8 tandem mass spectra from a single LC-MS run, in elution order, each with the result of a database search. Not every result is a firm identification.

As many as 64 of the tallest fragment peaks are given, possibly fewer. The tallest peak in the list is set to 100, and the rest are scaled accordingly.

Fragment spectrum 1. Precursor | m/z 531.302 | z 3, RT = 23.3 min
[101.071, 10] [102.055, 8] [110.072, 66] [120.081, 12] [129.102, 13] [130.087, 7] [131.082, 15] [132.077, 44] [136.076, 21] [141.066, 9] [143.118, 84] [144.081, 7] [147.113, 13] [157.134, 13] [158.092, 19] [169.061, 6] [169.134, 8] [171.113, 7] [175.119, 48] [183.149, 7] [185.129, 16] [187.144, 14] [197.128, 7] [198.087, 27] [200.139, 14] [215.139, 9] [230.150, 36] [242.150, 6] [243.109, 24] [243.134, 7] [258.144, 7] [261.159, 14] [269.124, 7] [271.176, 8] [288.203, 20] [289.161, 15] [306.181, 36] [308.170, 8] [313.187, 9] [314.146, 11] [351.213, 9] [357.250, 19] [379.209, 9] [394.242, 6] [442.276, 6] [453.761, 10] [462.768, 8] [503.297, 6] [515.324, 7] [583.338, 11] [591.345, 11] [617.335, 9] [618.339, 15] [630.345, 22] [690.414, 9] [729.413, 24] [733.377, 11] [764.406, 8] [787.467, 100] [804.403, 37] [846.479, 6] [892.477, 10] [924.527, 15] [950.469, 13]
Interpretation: [Carbamidomethyl]-GQAIAGLHPVTTTLR
Probability: 75%
Could also be: none found
Interpreted peaks:
y7: 787.467
imm(H): 110.072
y1: 175.119
b2: 243.109
y2: 288.203
y1-NH3: 158.092
y8: 924.527
y11++: 583.338
y5: 591.345
b3: 314.146
y8-H2O++: 453.761
imm(Q): 101.071
int QAI: 313.187
y6: 690.414
int AGLH: 379.209
y8++: 462.768
int GLH: 308.170
y2-NH3: 271.176
int IAG: 242.150

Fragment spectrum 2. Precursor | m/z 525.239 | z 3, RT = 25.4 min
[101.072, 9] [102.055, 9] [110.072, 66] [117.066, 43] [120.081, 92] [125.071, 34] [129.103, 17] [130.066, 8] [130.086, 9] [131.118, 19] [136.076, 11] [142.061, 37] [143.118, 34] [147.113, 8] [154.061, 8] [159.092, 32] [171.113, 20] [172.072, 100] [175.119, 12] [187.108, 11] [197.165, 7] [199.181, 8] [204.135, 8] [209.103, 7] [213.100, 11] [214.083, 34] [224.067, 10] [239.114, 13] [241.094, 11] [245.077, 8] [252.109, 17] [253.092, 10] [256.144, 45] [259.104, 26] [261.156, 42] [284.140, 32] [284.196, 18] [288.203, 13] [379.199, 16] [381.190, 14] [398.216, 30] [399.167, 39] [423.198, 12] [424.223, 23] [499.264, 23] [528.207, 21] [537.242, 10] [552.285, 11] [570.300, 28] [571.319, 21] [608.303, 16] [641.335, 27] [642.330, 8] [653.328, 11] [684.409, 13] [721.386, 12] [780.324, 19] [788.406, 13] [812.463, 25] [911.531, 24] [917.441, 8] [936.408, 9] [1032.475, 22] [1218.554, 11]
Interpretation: [Carbamidomethyl]-SNPWDEFAATHNK
Probability: 70%
Could also be: none found
Interpreted peaks:
imm(F): 120.081
imm(H): 110.072
a1: 117.066
y2: 261.156
int PWD: 399.167
imm(W): 159.092
y3: 398.216
y5: 570.300
y6: 641.335
b2: 259.104
y4: 499.264
y9: 1032.475
int PWDE: 528.207
y1-H2O: 129.103
y3-NH3: 381.190
y7: 788.406
b2-H2O: 241.094
y10: 1218.554
y5-H2O: 552.285
imm(E): 102.055
y1-NH3: 130.086
y8: 917.441
y1: 147.113

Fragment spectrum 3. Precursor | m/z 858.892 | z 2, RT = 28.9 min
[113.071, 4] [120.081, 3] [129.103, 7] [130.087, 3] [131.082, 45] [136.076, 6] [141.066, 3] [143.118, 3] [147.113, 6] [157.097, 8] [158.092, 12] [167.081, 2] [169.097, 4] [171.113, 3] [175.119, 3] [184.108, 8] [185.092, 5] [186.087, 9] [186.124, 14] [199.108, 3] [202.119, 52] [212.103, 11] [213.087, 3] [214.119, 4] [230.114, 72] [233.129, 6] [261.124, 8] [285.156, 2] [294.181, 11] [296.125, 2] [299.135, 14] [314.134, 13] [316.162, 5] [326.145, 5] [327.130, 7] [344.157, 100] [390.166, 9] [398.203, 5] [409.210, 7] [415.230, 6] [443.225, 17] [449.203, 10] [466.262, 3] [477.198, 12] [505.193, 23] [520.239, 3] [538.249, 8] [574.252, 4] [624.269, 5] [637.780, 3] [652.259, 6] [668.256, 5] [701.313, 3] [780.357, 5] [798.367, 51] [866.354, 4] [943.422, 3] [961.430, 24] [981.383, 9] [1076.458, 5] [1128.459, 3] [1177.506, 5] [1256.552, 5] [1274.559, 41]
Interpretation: [Carbamidomethyl]-TANVPTDYPYEDFK
Probability: 70%
Could also be: none found
Interpreted peaks:
b3: 344.157
b2: 230.114
a2: 202.119
y6: 798.367
a1: 131.082
y10: 1274.559
y7: 961.430
int PYED: 505.193
b4: 443.225
int NV-CO: 186.124
int PTD: 314.134
int AN-CO: 158.092
int PTDY: 477.198
y2: 294.181
b2-H2O: 212.103
int AN: 186.087
int PYE: 390.166
int YP: 261.124
y4: 538.249
y3: 409.210
y1-H2O: 129.103
b3-NH3: 327.130
int PYEDF: 652.259
y1: 147.113
imm(Y): 136.076
int YP-CO: 233.129
a4: 415.230
a3: 316.162
y8: 1076.458
y6-H2O: 780.357
y10-H2O: 1256.552
b3-H2O: 326.145
y9: 1177.506
int NV: 214.119
int PTDYP: 574.252
y5: 701.313
imm(F): 120.081
int PT: 199.108
int PT-CO: 171.113
y4-H2O: 520.239
y7-H2O: 943.422
y10++: 637.780
y1-NH3: 130.087
int PTD-H2O: 296.125
int ANV: 285.156

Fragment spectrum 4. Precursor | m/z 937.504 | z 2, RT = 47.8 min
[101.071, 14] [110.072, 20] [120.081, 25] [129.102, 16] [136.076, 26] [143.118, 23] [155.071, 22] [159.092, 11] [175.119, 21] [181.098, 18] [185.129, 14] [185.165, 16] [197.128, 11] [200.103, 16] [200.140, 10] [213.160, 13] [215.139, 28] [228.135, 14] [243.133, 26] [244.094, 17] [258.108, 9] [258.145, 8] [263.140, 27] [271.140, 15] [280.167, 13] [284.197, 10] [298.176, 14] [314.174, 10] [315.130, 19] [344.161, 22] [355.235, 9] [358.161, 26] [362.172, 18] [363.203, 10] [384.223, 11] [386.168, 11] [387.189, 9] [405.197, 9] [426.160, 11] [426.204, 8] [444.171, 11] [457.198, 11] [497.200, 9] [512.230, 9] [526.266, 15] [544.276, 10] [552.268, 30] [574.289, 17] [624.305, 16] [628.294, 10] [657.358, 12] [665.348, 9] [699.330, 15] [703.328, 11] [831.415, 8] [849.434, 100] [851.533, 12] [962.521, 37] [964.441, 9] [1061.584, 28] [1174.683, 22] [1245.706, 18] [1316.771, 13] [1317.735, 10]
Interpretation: LEDAGAAAIVLPSLFEEK via the M+1 peak
Probability: 99%
Could also be: none found
Interpreted peaks:
y7: 849.434
y8: 962.521
y4: 552.268
y9: 1061.584
a2: 215.139
b3: 358.161
b2: 243.133
imm(F): 120.081
y10: 1174.683
int DAGA: 315.130
y11: 1245.706
int DAG: 244.094
int PSLFE: 574.289
int AGA: 200.103
y1-H2O: 129.102
b8: 699.330
int AGAA: 271.140
int LPS: 298.176
int LPS-H2O: 280.167
int PSLFEE: 703.328
b7: 628.294
int AIV: 284.197
y3: 405.197
y3-H2O: 387.189
y5: 665.348
int AAIV: 355.235
y7-H2O: 831.415
y2-H2O: 258.145

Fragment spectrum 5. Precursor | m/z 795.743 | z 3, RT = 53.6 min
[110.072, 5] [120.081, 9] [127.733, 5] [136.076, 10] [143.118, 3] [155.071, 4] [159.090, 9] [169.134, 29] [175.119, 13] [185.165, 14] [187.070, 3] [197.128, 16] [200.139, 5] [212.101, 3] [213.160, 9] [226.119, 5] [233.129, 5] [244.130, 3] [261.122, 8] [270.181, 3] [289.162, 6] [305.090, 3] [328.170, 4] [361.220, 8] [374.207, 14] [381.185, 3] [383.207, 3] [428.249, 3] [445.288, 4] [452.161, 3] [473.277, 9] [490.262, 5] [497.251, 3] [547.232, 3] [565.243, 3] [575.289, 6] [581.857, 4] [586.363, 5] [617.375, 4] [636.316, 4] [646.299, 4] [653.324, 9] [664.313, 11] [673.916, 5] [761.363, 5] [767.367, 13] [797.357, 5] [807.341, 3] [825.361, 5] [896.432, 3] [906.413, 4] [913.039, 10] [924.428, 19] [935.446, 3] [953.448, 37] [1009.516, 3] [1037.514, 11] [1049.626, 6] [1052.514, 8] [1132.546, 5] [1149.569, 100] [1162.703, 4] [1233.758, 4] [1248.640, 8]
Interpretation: LVSC[Carbamidomethyl]GFPYLVVPVWNYESVR via the M+1 peak
Probability: 99%
Could also be: none found
Interpreted peaks:
y9: 1149.569
y7: 953.448
int VP-CO: 169.134
b8: 924.428
int VP: 197.128
int PYL: 374.207
a2: 185.165
y6: 767.367
y1: 175.119
b9: 1037.514
b6: 664.313
imm(Y): 136.076
int PYLV: 473.277
imm(W): 159.090
imm(F): 120.081
b2: 213.160
y5: 653.324
int PY: 261.122
y8: 1052.514
y10: 1248.640
y3: 361.220
y9++: 575.289
y4: 490.262
b7: 761.363
int PY-CO: 233.129
y9-NH3: 1132.546
a6: 636.316
b6-H2O: 646.299
b8-H2O: 906.413
a9: 1009.516
a8: 896.432
int SC[Carbamidomethyl]G: 305.090
int PVWN: 497.251
int PVW: 383.207
int SC[Carbamidomethyl]GF: 452.161

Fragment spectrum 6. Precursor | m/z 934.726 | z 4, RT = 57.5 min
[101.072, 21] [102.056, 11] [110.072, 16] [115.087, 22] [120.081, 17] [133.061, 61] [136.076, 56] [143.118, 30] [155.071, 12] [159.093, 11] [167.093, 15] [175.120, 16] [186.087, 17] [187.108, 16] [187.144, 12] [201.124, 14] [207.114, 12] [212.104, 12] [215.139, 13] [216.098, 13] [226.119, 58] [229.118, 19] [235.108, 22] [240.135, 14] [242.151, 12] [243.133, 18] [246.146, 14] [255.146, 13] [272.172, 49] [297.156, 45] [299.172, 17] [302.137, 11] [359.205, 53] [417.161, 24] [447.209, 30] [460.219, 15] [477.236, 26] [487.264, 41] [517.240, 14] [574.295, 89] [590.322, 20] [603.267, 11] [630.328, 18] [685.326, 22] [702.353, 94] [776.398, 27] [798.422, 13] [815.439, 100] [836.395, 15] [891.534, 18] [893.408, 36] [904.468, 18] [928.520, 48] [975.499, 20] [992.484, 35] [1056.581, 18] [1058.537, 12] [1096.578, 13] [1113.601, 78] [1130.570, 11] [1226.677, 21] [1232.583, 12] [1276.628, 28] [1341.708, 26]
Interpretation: YALELWQATAEPQAYGISVSDVDIGQLLQSGASPR via the M+2 peak
Probability: 99%
Could also be: none found
Interpreted peaks:
y8: 815.439
y7: 702.353
y6: 574.295
y11: 1113.601
int PQ: 226.119
imm(Y): 136.076
y3: 359.205
y2: 272.172
y9: 928.520
int PQA: 297.156
y5: 487.264
b11: 1276.628
b6: 776.398
b4: 477.236
y13: 1341.708
int SDVD: 417.161
b2: 235.108
y7-NH3: 685.326
imm(Q): 101.072
y12: 1226.677
b5: 590.322
b8: 975.499
int DI: 229.118
int PQAYGI: 630.328
y10: 1056.581
int LE: 243.133
b7: 904.468
int GQ: 186.087
int IGQ: 299.172
y1: 175.120
int SV: 187.108
int PQAY: 460.219
int PQAYG: 517.240
int IS: 201.124
int QS: 216.098
y11-NH3: 1096.578
int LE-CO: 215.139
y2-NH3: 255.146
int QL: 242.151
a2: 207.114
b9-H2O: 1058.537
imm(W): 159.093
imm(E): 102.056
int TAE: 302.137

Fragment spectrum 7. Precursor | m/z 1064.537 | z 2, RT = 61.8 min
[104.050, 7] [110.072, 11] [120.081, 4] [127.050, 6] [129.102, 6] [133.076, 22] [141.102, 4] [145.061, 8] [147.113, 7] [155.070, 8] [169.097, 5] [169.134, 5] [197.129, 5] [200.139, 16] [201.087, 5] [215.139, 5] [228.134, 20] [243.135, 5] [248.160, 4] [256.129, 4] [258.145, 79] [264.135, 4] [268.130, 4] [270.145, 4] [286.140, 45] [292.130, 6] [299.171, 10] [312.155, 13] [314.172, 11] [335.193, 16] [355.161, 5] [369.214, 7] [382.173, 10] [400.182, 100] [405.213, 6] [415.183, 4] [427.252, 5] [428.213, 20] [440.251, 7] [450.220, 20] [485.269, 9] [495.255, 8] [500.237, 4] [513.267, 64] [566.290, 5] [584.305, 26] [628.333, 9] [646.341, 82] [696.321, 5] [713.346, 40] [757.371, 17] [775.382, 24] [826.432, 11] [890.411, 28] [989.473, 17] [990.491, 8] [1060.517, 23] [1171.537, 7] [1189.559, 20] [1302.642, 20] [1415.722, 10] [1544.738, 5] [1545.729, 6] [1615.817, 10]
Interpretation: [Carbamidomethyl]-DINIAEIIEAVDEPVDSTK
Probability: 65%
Could also be: D[Carbamidomethyl]INIAEIIEAVDEPVDSTK - 5%
Too few site-determining ions to place the modification firmly.
Interpreted peaks (top candidate):
b3: 400.182
y6: 646.341
a2: 258.145
b4: 513.267
b2: 286.140
b6: 713.346
y8: 890.411
b5: 584.305
y7: 775.382
y10: 1060.517
int NIAE: 428.213
y4: 450.220
int IN: 228.134
y12: 1302.642
y11: 1189.559
y7-H2O: 757.371
y9: 989.473
y3: 335.193
int IN-CO: 200.139
int PVD: 312.155
b7: 826.432
int IAE: 314.172
int NIA: 299.171
y15: 1615.817
b3-H2O: 382.173
y13: 1415.722
a4: 485.269
y6-H2O: 628.333
a1: 145.061
b4-H2O: 495.255
y1: 147.113
y1-H2O: 129.102
int AE: 201.087
b6-NH3: 696.321
b5-H2O: 566.290
int EI: 243.135
int PV: 197.129
int EI-CO: 215.139
int PV-CO: 169.134
int IAEI: 427.252
int EAVD: 415.183
b2-H2O: 268.130
int PVDST: 500.237
y2: 248.160

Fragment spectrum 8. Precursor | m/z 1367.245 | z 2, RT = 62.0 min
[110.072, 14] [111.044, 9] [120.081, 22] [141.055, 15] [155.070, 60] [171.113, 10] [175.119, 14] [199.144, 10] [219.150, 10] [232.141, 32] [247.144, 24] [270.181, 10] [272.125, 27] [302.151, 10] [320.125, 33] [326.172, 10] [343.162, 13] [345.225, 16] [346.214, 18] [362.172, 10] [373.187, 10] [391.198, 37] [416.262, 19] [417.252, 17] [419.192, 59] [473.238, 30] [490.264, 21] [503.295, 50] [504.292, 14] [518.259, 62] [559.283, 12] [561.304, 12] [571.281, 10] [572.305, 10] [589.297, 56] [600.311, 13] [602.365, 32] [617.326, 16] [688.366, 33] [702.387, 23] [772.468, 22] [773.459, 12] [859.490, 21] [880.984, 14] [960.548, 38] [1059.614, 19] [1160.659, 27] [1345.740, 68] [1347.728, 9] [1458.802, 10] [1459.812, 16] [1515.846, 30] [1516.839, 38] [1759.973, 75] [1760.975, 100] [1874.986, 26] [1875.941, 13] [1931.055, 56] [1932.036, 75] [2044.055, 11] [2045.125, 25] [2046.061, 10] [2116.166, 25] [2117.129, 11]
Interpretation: VGDFVVAIGNPFGLGQTVTSGIVSALGR via the M+2 peak
Probability: 90%
Could also be: VGDFVVAIGN[Deamidated]PFGLGQTVTSGIVSALGR via the M+1 peak - 5%
A deamidated peptide is hard to tell from a heavier isotope of the unmodified one.
Interpreted peaks (top candidate):
y18 isotope: 1760.975
y18: 1759.973
y14: 1345.740
b5: 518.259
b4: 419.192
y20: 1931.055
y5: 503.295
y10: 960.548
y16 isotope: 1516.839
a4: 391.198
int GDF: 320.125
b7: 688.366
y6: 602.365
y2: 232.141
y16: 1515.846
b3: 272.125
y12: 1160.659
int FV: 247.144
imm(F): 120.081
y8: 772.468
y9: 859.490
a5: 490.264
y11: 1059.614
y4: 416.262
int FVV: 346.214
int FVVA: 417.252
b6: 617.326
y3: 345.225
y1: 175.119
int PFGLGQ: 600.311
int PFG: 302.151
int VVA: 270.181
int DFV: 362.172
int FV-CO: 219.150
int VV: 199.144
int VA: 171.113

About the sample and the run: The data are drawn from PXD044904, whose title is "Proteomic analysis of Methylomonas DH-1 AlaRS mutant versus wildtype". Derived from Methylomonas sp. enzyme=trypsin. Tandem mass spectra were obtained on Q Exactive Plus by means of HCD fragmentation.